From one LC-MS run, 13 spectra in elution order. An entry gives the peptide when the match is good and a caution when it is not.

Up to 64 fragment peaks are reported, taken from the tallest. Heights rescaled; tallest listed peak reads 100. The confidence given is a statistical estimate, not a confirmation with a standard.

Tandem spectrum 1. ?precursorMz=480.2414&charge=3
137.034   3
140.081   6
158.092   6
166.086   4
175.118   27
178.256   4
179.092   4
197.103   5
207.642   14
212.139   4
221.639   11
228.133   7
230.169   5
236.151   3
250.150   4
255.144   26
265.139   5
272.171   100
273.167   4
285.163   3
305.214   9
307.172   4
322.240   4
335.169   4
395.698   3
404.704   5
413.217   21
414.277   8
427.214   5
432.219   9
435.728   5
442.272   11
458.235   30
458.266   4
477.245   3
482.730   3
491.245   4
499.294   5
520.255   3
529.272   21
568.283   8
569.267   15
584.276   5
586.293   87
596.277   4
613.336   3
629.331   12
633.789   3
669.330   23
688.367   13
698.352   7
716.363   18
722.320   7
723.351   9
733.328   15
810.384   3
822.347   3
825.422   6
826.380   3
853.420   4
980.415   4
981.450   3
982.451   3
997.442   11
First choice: no confident match

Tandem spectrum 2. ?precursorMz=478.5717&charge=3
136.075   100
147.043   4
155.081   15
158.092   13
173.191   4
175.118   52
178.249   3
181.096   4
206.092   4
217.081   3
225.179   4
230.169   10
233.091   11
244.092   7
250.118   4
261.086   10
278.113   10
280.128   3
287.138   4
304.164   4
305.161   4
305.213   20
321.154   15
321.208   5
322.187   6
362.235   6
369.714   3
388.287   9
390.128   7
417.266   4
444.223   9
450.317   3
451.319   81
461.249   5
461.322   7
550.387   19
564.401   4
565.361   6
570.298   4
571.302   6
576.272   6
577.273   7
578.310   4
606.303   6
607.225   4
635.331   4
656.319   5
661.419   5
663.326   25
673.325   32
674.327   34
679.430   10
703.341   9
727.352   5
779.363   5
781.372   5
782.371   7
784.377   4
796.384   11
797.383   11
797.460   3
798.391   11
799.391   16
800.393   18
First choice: [TMTpro]-GDEGPPGSEGAR selected as M+1 (0.99)
Share of listed intensity explained: 29%; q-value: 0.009
Fragment assignments:
136.075   100 <unassigned>
147.043   4 <unassigned>
155.081   15 <unassigned>
158.092   13 <y1-NH3>
173.191   4 <unassigned>
175.118   52 <y1>
178.249   3 <unassigned>
181.096   4 <unassigned>
206.092   4 <unassigned>
217.081   3 <unassigned>
225.179   4 <unassigned>
230.169   10 <unassigned>
233.091   11 <unassigned>
244.092   7 <unassigned>
250.118   4 <unassigned>
261.086   10 <unassigned>
278.113   10 <unassigned>
280.128   3 <y6-NH3^2+>
287.138   4 <unassigned>
304.164   4 <unassigned>
305.161   4 <unassigned>
305.213   20 <intact tag>
321.154   15 <unassigned>
321.208   5 <unassigned>
322.187   6 <unassigned>
362.235   6 <b1>
369.714   3 <unassigned>
388.287   9 <unassigned>
390.128   7 <unassigned>
417.266   4 <unassigned>
444.223   9 <unassigned>
450.317   3 <unassigned>
451.319   81 <unassigned>
461.249   5 <unassigned>
461.322   7 <unassigned>
550.387   19 <unassigned>
564.401   4 <unassigned>
565.361   6 <unassigned>
570.298   4 <unassigned>
571.302   6 <unassigned>
576.272   6 <y6>
577.273   7 <y6 isotope>
578.310   4 <a3>
606.303   6 <b3>
607.225   4 <unassigned>
635.331   4 <a4>
656.319   5 <unassigned>
661.419   5 <unassigned>
663.326   25 <b4>
673.325   32 <y7>
674.327   34 <y7 isotope>
679.430   10 <unassigned>
703.341   9 <unassigned>
727.352   5 <unassigned>
779.363   5 <unassigned>
781.372   5 <unassigned>
782.371   7 <unassigned>
784.377   4 <unassigned>
796.384   11 <unassigned>
797.383   11 <unassigned>
797.460   3 <unassigned>
798.391   11 <unassigned>
799.391   16 <unassigned>
800.393   18 <unassigned>

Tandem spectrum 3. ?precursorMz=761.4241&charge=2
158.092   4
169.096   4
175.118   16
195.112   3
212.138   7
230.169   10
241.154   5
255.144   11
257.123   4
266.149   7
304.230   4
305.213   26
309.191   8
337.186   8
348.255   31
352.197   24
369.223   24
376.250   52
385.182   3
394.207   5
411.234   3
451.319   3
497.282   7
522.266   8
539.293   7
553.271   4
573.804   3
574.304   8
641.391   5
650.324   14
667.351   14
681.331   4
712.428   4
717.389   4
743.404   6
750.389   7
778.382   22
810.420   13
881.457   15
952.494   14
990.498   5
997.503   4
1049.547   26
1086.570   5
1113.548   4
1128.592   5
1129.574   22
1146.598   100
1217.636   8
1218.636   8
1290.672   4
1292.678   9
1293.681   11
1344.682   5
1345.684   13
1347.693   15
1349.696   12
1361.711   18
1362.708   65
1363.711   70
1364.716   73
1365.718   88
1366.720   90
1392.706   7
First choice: [TMTpro]-APPAAGQQQPPR (0.99)
Share of listed intensity explained: 40%; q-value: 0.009
Fragment assignments:
158.092   4 <y1-NH3>
169.096   4 <unassigned>
175.118   16 <y1>
195.112   3 <unassigned>
212.138   7 <unassigned>
230.169   10 <unassigned>
241.154   5 <unassigned>
255.144   11 <y2-NH3>
257.123   4 <internal-AGQ>
266.149   7 <internal-PPA>
304.230   4 <unassigned>
305.213   26 <intact tag>
309.191   8 <unassigned>
337.186   8 <internal-PPAA>
348.255   31 <a1>
352.197   24 <y3-NH3>
369.223   24 <y3>
376.250   52 <b1>
385.182   3 <internal-QQQ>
394.207   5 <internal-PPAAG>
411.234   3 <unassigned>
451.319   3 <unassigned>
497.282   7 <y4>
522.266   8 <internal-PPAAGQ>
539.293   7 <unassigned>
553.271   4 <internal-PAAGQQ>
573.804   3 <y11^2+>
574.304   8 <unassigned>
641.391   5 <b4>
650.324   14 <unassigned>
667.351   14 <unassigned>
681.331   4 <unassigned>
712.428   4 <b5>
717.389   4 <unassigned>
743.404   6 <unassigned>
750.389   7 <unassigned>
778.382   22 <unassigned>
810.420   13 <y7>
881.457   15 <y8>
952.494   14 <y9>
990.498   5 <unassigned>
997.503   4 <unassigned>
1049.547   26 <y10>
1086.570   5 <unassigned>
1113.548   4 <unassigned>
1128.592   5 <unassigned>
1129.574   22 <y11-NH3>
1146.598   100 <y11>
1217.636   8 <unassigned>
1218.636   8 <unassigned>
1290.672   4 <unassigned>
1292.678   9 <unassigned>
1293.681   11 <unassigned>
1344.682   5 <unassigned>
1345.684   13 <unassigned>
1347.693   15 <unassigned>
1349.696   12 <unassigned>
1361.711   18 <unassigned>
1362.708   65 <unassigned>
1363.711   70 <unassigned>
1364.716   73 <unassigned>
1365.718   88 <unassigned>
1366.720   90 <unassigned>
1392.706   7 <unassigned>

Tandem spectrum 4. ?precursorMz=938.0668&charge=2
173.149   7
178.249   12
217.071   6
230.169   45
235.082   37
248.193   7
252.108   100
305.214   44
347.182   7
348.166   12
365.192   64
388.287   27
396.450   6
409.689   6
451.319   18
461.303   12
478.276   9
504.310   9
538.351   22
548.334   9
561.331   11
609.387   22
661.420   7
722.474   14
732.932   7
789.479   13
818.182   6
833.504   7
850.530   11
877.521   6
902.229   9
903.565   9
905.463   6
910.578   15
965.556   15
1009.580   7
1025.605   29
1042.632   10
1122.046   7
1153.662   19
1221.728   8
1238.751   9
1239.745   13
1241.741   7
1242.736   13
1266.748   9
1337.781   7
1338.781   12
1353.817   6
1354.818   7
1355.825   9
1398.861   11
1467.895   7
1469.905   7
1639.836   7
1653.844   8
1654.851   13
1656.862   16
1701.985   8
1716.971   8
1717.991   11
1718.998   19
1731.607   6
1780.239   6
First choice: NHIIK[TMTpro]DQLASK[TMTpro] (0.99)
Share of listed intensity explained: 56%; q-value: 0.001
Fragment assignments:
173.149   7 <unassigned>
178.249   12 <unassigned>
217.071   6 <unassigned>
230.169   45 <unassigned>
235.082   37 <b2-NH3>
248.193   7 <unassigned>
252.108   100 <b2>
305.214   44 <intact tag>
347.182   7 <b3-H2O>
348.166   12 <b3-NH3>
365.192   64 <b3>
388.287   27 <unassigned>
396.450   6 <unassigned>
409.689   6 <unassigned>
451.319   18 <y1>
461.303   12 <unassigned>
478.276   9 <b4>
504.310   9 <unassigned>
538.351   22 <y2>
548.334   9 <internal-K[TMTpro]D>
561.331   11 <unassigned>
609.387   22 <y3>
661.420   7 <internal-IK[TMTpro]D>
722.474   14 <y4>
732.932   7 <unassigned>
789.479   13 <internal-IK[TMTpro]DQ>
818.182   6 <unassigned>
833.504   7 <y5-NH3>
850.530   11 <y5>
877.521   6 <unassigned>
902.229   9 <unassigned>
903.565   9 <unassigned>
905.463   6 <unassigned>
910.578   15 <b5>
965.556   15 <y6>
1009.580   7 <unassigned>
1025.605   29 <b6>
1042.632   10 <unassigned>
1122.046   7 <unassigned>
1153.662   19 <b7>
1221.728   8 <unassigned>
1238.751   9 <a8>
1239.745   13 <a8 isotope>
1241.741   7 <unassigned>
1242.736   13 <unassigned>
1266.748   9 <b8>
1337.781   7 <b9>
1338.781   12 <unassigned>
1353.817   6 <unassigned>
1354.818   7 <unassigned>
1355.825   9 <unassigned>
1398.861   11 <unassigned>
1467.895   7 <unassigned>
1469.905   7 <unassigned>
1639.836   7 <unassigned>
1653.844   8 <unassigned>
1654.851   13 <unassigned>
1656.862   16 <unassigned>
1701.985   8 <unassigned>
1716.971   8 <unassigned>
1717.991   11 <unassigned>
1718.998   19 <unassigned>
1731.607   6 <unassigned>
1780.239   6 <unassigned>

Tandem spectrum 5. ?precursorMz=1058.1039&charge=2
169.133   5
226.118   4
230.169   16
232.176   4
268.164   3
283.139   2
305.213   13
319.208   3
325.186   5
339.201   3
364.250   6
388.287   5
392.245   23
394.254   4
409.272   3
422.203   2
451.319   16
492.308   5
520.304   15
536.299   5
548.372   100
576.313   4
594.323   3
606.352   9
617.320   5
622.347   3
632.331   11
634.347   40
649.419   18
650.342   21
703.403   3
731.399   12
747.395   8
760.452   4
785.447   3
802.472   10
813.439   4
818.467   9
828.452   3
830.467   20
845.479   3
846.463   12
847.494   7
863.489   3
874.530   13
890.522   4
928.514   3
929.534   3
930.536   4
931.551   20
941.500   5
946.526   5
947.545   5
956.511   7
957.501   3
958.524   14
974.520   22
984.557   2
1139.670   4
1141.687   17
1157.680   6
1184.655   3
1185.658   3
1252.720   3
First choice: [TMTpro]-SQNP[Oxidation]VQPIGPQTPK[TMTpro] (0.70); or none of these (0.30)
Fragment assignments:
169.133   5 <unassigned>
226.118   4 <internal-QP>
230.169   16 <unassigned>
232.176   4 <unassigned>
268.164   3 <internal-PIG>
283.139   2 <internal-GPQ>
305.213   13 <intact tag>
319.208   3 <unassigned>
325.186   5 <internal-VQP>
339.201   3 <internal-QPI>
364.250   6 <a1>
388.287   5 <unassigned>
392.245   23 <b1>
394.254   4 <unassigned>
409.272   3 <unassigned>
422.203   2 <unassigned>
451.319   16 <y1>
492.308   5 <a2>
520.304   15 <b2>
536.299   5 <unassigned>
548.372   100 <y2>
576.313   4 <unassigned>
594.323   3 <internal-PIGPQT>
606.352   9 <a3>
617.320   5 <b3-NH3>
622.347   3 <unassigned>
632.331   11 <unassigned>
634.347   40 <b3>
649.419   18 <y3>
650.342   21 <unassigned>
703.403   3 <unassigned>
731.399   12 <unassigned>
747.395   8 <b4>
760.452   4 <y4-NH3>
785.447   3 <unassigned>
802.472   10 <unassigned>
813.439   4 <unassigned>
818.467   9 <a5>
828.452   3 <b5-H2O>
830.467   20 <unassigned>
845.479   3 <unassigned>
846.463   12 <b5>
847.494   7 <unassigned>
863.489   3 <unassigned>
874.530   13 <y5>
890.522   4 <unassigned>
928.514   3 <unassigned>
929.534   3 <unassigned>
930.536   4 <unassigned>
931.551   20 <y6>
941.500   5 <unassigned>
946.526   5 <a6>
947.545   5 <unassigned>
956.511   7 <b6-H2O>
957.501   3 <b6-NH3>
958.524   14 <unassigned>
974.520   22 <b6>
984.557   2 <unassigned>
1139.670   4 <unassigned>
1141.687   17 <y8>
1157.680   6 <unassigned>
1184.655   3 <b8>
1185.658   3 <b8 isotope>
1252.720   3 <y9-NH3>

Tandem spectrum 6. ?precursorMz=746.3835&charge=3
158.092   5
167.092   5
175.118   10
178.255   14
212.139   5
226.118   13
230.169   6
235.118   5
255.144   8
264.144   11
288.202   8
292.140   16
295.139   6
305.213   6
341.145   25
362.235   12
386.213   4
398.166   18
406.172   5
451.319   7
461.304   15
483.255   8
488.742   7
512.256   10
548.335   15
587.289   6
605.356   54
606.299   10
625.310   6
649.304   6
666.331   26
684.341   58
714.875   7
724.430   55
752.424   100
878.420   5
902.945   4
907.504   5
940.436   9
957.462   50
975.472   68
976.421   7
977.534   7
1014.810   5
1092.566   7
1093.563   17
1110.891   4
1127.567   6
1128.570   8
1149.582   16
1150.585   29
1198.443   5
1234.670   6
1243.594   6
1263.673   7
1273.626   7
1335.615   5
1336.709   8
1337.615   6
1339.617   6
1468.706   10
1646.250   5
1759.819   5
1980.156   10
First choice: [TMTpro]-GVSGFPGADGIPGHP[Oxidation]GQGGPR (0.65); or none of these (0.35)
Fragment assignments:
158.092   5 <y1-NH3>
167.092   5 <unassigned>
175.118   10 <y1>
178.255   14 <unassigned>
212.139   5 <unassigned>
226.118   13 <internal-PGA>
230.169   6 <unassigned>
235.118   5 <unassigned>
255.144   8 <y2-NH3>
264.144   11 <unassigned>
288.202   8 <unassigned>
292.140   16 <internal-PGH>
295.139   6 <unassigned>
305.213   6 <intact tag>
341.145   25 <internal-PGAD>
362.235   12 <b1>
386.213   4 <y4>
398.166   18 <internal-PGADG>
406.172   5 <unassigned>
451.319   7 <unassigned>
461.304   15 <b2>
483.255   8 <unassigned>
488.742   7 <unassigned>
512.256   10 <unassigned>
548.335   15 <b3>
587.289   6 <unassigned>
605.356   54 <b4>
606.299   10 <unassigned>
625.310   6 <unassigned>
649.304   6 <unassigned>
666.331   26 <y14^2+>
684.341   58 <y7>
714.875   7 <unassigned>
724.430   55 <a5>
752.424   100 <b5>
878.420   5 <y9>
902.945   4 <unassigned>
907.504   5 <unassigned>
940.436   9 <unassigned>
957.462   50 <unassigned>
975.472   68 <y10>
976.421   7 <unassigned>
977.534   7 <b8>
1014.810   5 <unassigned>
1092.566   7 <b9>
1093.563   17 <unassigned>
1110.891   4 <unassigned>
1127.567   6 <unassigned>
1128.570   8 <unassigned>
1149.582   16 <b10>
1150.585   29 <unassigned>
1198.443   5 <unassigned>
1234.670   6 <unassigned>
1243.594   6 <unassigned>
1263.673   7 <unassigned>
1273.626   7 <unassigned>
1335.615   5 <unassigned>
1336.709   8 <unassigned>
1337.615   6 <unassigned>
1339.617   6 <unassigned>
1468.706   10 <unassigned>
1646.250   5 <unassigned>
1759.819   5 <y19-NH3>
1980.156   10 <unassigned>

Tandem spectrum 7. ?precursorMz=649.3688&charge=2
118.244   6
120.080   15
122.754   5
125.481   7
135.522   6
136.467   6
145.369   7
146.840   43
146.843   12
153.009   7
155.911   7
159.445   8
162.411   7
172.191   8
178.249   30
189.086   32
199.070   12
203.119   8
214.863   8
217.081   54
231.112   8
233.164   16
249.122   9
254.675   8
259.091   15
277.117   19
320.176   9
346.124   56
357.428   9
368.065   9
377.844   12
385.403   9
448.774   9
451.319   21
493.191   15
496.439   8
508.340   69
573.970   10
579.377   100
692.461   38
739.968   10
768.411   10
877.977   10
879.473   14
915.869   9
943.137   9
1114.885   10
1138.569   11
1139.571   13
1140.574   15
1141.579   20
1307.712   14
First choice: SEEFLIAGK[TMTpro] (0.99)
Share of listed intensity explained: 51%; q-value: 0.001
Fragment assignments:
118.244   6 <unassigned>
120.080   15 <Imm-F>
122.754   5 <unassigned>
125.481   7 <unassigned>
135.522   6 <unassigned>
136.467   6 <unassigned>
145.369   7 <unassigned>
146.840   43 <unassigned>
146.843   12 <unassigned>
153.009   7 <unassigned>
155.911   7 <unassigned>
159.445   8 <unassigned>
162.411   7 <unassigned>
172.191   8 <unassigned>
178.249   30 <unassigned>
189.086   32 <a2>
199.070   12 <b2-H2O>
203.119   8 <unassigned>
214.863   8 <unassigned>
217.081   54 <b2>
231.112   8 <unassigned>
233.164   16 <unassigned>
249.122   9 <internal-EF-CO>
254.675   8 <unassigned>
259.091   15 <internal-EE>
277.117   19 <internal-EF>
320.176   9 <unassigned>
346.124   56 <b3>
357.428   9 <unassigned>
368.065   9 <unassigned>
377.844   12 <unassigned>
385.403   9 <unassigned>
448.774   9 <unassigned>
451.319   21 <y1>
493.191   15 <b4>
496.439   8 <unassigned>
508.340   69 <y2>
573.970   10 <unassigned>
579.377   100 <y3>
692.461   38 <y4>
739.968   10 <unassigned>
768.411   10 <unassigned>
877.977   10 <unassigned>
879.473   14 <unassigned>
915.869   9 <unassigned>
943.137   9 <unassigned>
1114.885   10 <unassigned>
1138.569   11 <unassigned>
1139.571   13 <unassigned>
1140.574   15 <unassigned>
1141.579   20 <unassigned>
1307.712   14 <unassigned>

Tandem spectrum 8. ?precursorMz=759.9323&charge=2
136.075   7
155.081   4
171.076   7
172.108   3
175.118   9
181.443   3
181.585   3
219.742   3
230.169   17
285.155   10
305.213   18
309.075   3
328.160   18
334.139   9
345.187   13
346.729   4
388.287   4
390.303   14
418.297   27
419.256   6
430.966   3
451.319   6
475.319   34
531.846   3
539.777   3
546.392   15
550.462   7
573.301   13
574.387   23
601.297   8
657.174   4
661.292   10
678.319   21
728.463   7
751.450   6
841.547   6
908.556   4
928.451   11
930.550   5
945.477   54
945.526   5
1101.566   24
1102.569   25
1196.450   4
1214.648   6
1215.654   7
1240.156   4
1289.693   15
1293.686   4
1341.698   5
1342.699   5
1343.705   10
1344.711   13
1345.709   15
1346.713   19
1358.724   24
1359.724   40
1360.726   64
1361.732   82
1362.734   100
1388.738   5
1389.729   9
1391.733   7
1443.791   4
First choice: [TMTpro]-LGVPGLP[Oxidation]GYP[Oxidation]GR (0.70); or none of these (0.30)
Fragment assignments:
136.075   7 <Imm-Y>
155.081   4 <unassigned>
171.076   7 <unassigned>
172.108   3 <unassigned>
175.118   9 <y1>
181.443   3 <unassigned>
181.585   3 <unassigned>
219.742   3 <unassigned>
230.169   17 <unassigned>
285.155   10 <unassigned>
305.213   18 <intact tag>
309.075   3 <unassigned>
328.160   18 <y3-NH3>
334.139   9 <internal-P[Oxidation]GY>
345.187   13 <y3>
346.729   4 <unassigned>
388.287   4 <unassigned>
390.303   14 <a1>
418.297   27 <b1>
419.256   6 <unassigned>
430.966   3 <unassigned>
451.319   6 <unassigned>
475.319   34 <b2>
531.846   3 <unassigned>
539.777   3 <unassigned>
546.392   15 <a3>
550.462   7 <unassigned>
573.301   13 <unassigned>
574.387   23 <b3>
601.297   8 <internal-PGLP[Oxidation]GY>
657.174   4 <unassigned>
661.292   10 <y6-NH3>
678.319   21 <y6>
728.463   7 <b5>
751.450   6 <unassigned>
841.547   6 <b6>
908.556   4 <unassigned>
928.451   11 <y9-NH3>
930.550   5 <unassigned>
945.477   54 <y9>
945.526   5 <unassigned>
1101.566   24 <y11>
1102.569   25 <y11 isotope>
1196.450   4 <unassigned>
1214.648   6 <unassigned>
1215.654   7 <unassigned>
1240.156   4 <unassigned>
1289.693   15 <unassigned>
1293.686   4 <unassigned>
1341.698   5 <unassigned>
1342.699   5 <unassigned>
1343.705   10 <unassigned>
1344.711   13 <unassigned>
1345.709   15 <unassigned>
1346.713   19 <unassigned>
1358.724   24 <unassigned>
1359.724   40 <unassigned>
1360.726   64 <unassigned>
1361.732   82 <unassigned>
1362.734   100 <unassigned>
1388.738   5 <unassigned>
1389.729   9 <unassigned>
1391.733   7 <unassigned>
1443.791   4 <unassigned>

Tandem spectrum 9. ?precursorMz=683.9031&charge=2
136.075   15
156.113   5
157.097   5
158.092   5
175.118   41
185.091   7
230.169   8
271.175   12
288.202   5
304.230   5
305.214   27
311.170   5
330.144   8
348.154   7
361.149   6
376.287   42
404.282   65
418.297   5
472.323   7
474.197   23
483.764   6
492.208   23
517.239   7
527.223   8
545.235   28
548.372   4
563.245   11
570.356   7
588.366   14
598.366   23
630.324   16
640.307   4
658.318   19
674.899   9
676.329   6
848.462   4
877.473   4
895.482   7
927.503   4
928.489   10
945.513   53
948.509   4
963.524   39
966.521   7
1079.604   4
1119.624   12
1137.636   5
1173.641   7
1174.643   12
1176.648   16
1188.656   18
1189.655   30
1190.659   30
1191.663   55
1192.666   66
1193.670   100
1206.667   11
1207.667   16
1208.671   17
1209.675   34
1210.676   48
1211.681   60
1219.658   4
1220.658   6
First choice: none found

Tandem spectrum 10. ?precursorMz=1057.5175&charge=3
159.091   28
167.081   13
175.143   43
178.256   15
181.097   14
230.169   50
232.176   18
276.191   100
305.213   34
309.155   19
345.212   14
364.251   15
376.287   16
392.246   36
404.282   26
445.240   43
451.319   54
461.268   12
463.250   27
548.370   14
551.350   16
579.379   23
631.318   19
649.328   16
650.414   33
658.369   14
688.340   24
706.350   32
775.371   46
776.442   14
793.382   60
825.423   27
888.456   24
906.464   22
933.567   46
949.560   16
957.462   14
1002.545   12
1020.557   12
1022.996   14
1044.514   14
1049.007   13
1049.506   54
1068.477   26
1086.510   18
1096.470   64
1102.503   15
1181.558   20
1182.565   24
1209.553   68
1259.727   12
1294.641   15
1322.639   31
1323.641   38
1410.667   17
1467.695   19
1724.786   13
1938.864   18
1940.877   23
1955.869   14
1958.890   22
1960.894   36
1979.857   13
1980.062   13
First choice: [TMTpro]-VFC[Carbamidomethyl]NM[Oxidation]ETGETC[Carbamidomethyl]VYPTQPSVAQK[TMTpro] (0.40); or none of these (0.60)
Fragment assignments:
159.091   28 <unassigned>
167.081   13 <unassigned>
175.143   43 <unassigned>
178.256   15 <unassigned>
181.097   14 <unassigned>
230.169   50 <unassigned>
232.176   18 <unassigned>
276.191   100 <unassigned>
305.213   34 <intact tag>
309.155   19 <unassigned>
345.212   14 <unassigned>
364.251   15 <unassigned>
376.287   16 <a1>
392.246   36 <unassigned>
404.282   26 <b1>
445.240   43 <unassigned>
451.319   54 <y1>
461.268   12 <unassigned>
463.250   27 <unassigned>
548.370   14 <unassigned>
551.350   16 <b2>
579.379   23 <y2>
631.318   19 <unassigned>
649.328   16 <unassigned>
650.414   33 <y3>
658.369   14 <unassigned>
688.340   24 <unassigned>
706.350   32 <unassigned>
775.371   46 <unassigned>
776.442   14 <unassigned>
793.382   60 <unassigned>
825.423   27 <b4>
888.456   24 <unassigned>
906.464   22 <unassigned>
933.567   46 <y6>
949.560   16 <unassigned>
957.462   14 <unassigned>
1002.545   12 <unassigned>
1020.557   12 <unassigned>
1022.996   14 <unassigned>
1044.514   14 <unassigned>
1049.007   13 <unassigned>
1049.506   54 <unassigned>
1068.477   26 <unassigned>
1086.510   18 <unassigned>
1096.470   64 <unassigned>
1102.503   15 <unassigned>
1181.558   20 <unassigned>
1182.565   24 <unassigned>
1209.553   68 <unassigned>
1259.727   12 <y9>
1294.641   15 <unassigned>
1322.639   31 <unassigned>
1323.641   38 <unassigned>
1410.667   17 <unassigned>
1467.695   19 <unassigned>
1724.786   13 <unassigned>
1938.864   18 <unassigned>
1940.877   23 <unassigned>
1955.869   14 <unassigned>
1958.890   22 <unassigned>
1960.894   36 <unassigned>
1979.857   13 <unassigned>
1980.062   13 <unassigned>

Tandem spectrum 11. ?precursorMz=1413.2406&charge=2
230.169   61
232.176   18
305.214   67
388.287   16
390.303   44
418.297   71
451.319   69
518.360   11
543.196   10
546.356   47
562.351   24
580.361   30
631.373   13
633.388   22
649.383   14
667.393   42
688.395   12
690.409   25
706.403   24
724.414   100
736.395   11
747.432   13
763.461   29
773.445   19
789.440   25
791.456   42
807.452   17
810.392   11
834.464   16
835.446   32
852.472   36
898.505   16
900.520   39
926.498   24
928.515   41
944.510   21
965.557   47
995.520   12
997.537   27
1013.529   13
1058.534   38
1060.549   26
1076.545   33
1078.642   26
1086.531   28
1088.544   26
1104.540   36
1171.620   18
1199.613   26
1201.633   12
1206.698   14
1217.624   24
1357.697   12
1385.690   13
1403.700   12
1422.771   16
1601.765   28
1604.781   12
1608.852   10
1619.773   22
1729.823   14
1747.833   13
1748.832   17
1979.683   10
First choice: [TMTpro]-LQSGTH[Oxidation]C[Carbamidomethyl]LWTDQLLQGSEK[TMTpro] (0.70); or none of these (0.30)
Fragment assignments:
230.169   61 <unassigned>
232.176   18 <unassigned>
305.214   67 <intact tag>
388.287   16 <unassigned>
390.303   44 <a1>
418.297   71 <b1>
451.319   69 <y1>
518.360   11 <a2>
543.196   10 <unassigned>
546.356   47 <b2>
562.351   24 <y2-H2O>
580.361   30 <y2>
631.373   13 <unassigned>
633.388   22 <b3>
649.383   14 <y3-H2O>
667.393   42 <y3>
688.395   12 <unassigned>
690.409   25 <b4>
706.403   24 <y4-H2O>
724.414   100 <y4>
736.395   11 <unassigned>
747.432   13 <unassigned>
763.461   29 <a5>
773.445   19 <b5-H2O>
789.440   25 <unassigned>
791.456   42 <b5>
807.452   17 <unassigned>
810.392   11 <b11^2+>
834.464   16 <y5-H2O>
835.446   32 <y5-NH3>
852.472   36 <y5>
898.505   16 <unassigned>
900.520   39 <unassigned>
926.498   24 <b6-H2O>
928.515   41 <unassigned>
944.510   21 <b6>
965.557   47 <y6>
995.520   12 <unassigned>
997.537   27 <unassigned>
1013.529   13 <unassigned>
1058.534   38 <unassigned>
1060.549   26 <unassigned>
1076.545   33 <a7>
1078.642   26 <y7>
1086.531   28 <b7-H2O>
1088.544   26 <y16-NH3^2+>
1104.540   36 <b7>
1171.620   18 <unassigned>
1199.613   26 <b8-H2O>
1201.633   12 <unassigned>
1206.698   14 <y8>
1217.624   24 <b8>
1357.697   12 <unassigned>
1385.690   13 <b9-H2O>
1403.700   12 <b9>
1422.771   16 <y10>
1601.765   28 <b11-H2O>
1604.781   12 <unassigned>
1608.852   10 <y11>
1619.773   22 <b11>
1729.823   14 <b12-H2O>
1747.833   13 <b12>
1748.832   17 <b12 isotope>
1979.683   10 <unassigned>

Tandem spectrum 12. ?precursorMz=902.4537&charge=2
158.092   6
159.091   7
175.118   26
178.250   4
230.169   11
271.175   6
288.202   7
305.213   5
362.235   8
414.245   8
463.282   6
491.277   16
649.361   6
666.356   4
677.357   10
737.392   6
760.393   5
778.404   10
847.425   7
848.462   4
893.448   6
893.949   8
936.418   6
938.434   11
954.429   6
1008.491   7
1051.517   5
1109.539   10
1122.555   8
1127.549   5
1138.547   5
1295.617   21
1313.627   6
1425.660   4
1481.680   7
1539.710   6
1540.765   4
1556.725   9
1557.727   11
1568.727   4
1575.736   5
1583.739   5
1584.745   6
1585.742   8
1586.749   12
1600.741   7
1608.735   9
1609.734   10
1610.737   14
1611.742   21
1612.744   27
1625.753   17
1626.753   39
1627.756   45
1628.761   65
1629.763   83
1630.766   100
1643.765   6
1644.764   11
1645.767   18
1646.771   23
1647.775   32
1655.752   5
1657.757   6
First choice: no confident match

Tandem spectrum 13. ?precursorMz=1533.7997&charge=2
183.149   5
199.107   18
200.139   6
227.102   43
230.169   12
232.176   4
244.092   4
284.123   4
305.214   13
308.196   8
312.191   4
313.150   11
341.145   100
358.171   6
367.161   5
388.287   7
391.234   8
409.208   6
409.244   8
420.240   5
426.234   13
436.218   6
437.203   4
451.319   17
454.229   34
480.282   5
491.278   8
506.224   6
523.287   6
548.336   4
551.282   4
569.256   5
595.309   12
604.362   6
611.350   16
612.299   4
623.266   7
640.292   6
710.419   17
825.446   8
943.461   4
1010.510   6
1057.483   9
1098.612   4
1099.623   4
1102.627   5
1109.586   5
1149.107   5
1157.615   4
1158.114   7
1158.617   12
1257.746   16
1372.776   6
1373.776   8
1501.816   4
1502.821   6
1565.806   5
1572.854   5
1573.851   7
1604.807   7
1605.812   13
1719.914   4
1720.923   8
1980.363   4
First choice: DAIPENLPPLTADFAEDK[TMTpro]DVC[Carbamidomethyl]K[TMTpro] (0.99)
Share of listed intensity explained: 27%; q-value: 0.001
Fragment assignments:
183.149   5 <unassigned>
199.107   18 <unassigned>
200.139   6 <unassigned>
227.102   43 <unassigned>
230.169   12 <unassigned>
232.176   4 <unassigned>
244.092   4 <unassigned>
284.123   4 <unassigned>
305.214   13 <intact tag>
308.196   8 <unassigned>
312.191   4 <unassigned>
313.150   11 <unassigned>
341.145   100 <unassigned>
358.171   6 <unassigned>
367.161   5 <unassigned>
388.287   7 <unassigned>
391.234   8 <unassigned>
409.208   6 <unassigned>
409.244   8 <unassigned>
420.240   5 <unassigned>
426.234   13 <unassigned>
436.218   6 <unassigned>
437.203   4 <unassigned>
451.319   17 <y1>
454.229   34 <unassigned>
480.282   5 <unassigned>
491.278   8 <unassigned>
506.224   6 <unassigned>
523.287   6 <unassigned>
548.336   4 <unassigned>
551.282   4 <unassigned>
569.256   5 <unassigned>
595.309   12 <unassigned>
604.362   6 <unassigned>
611.350   16 <y2>
612.299   4 <a6>
623.266   7 <b6-NH3>
640.292   6 <b6>
710.419   17 <y3>
825.446   8 <y4>
943.461   4 <unassigned>
1010.510   6 <unassigned>
1057.483   9 <unassigned>
1098.612   4 <unassigned>
1099.623   4 <unassigned>
1102.627   5 <unassigned>
1109.586   5 <unassigned>
1149.107   5 <y15-NH3^2+>
1157.615   4 <y15^2+>
1158.114   7 <y15^2+ isotope>
1158.617   12 <y15^2+ 2nd isotope>
1257.746   16 <y5>
1372.776   6 <y6>
1373.776   8 <y6 isotope>
1501.816   4 <y7>
1502.821   6 <y7 isotope>
1565.806   5 <unassigned>
1572.854   5 <y8>
1573.851   7 <y8 isotope>
1604.807   7 <unassigned>
1605.812   13 <unassigned>
1719.914   4 <y9>
1720.923   8 <unassigned>
1980.363   4 <unassigned>

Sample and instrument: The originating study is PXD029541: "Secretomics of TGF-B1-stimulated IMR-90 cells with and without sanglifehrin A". organism=Homo sapiens. Conditioned medium (secretome) of IMR-90 fibroblasts; trypsin digestion, TMT labelling, pooling and fractionation; LC-MS/MS on an Orbitrap Fusion Lumos. The sample: strain: IMR-90; material: lung fibroblast culture supernatant (secretome); method: TMT multiplexed, Orbitrap Fusion Lumos; extract: tryptic peptides. Protein cleavage by trypsin.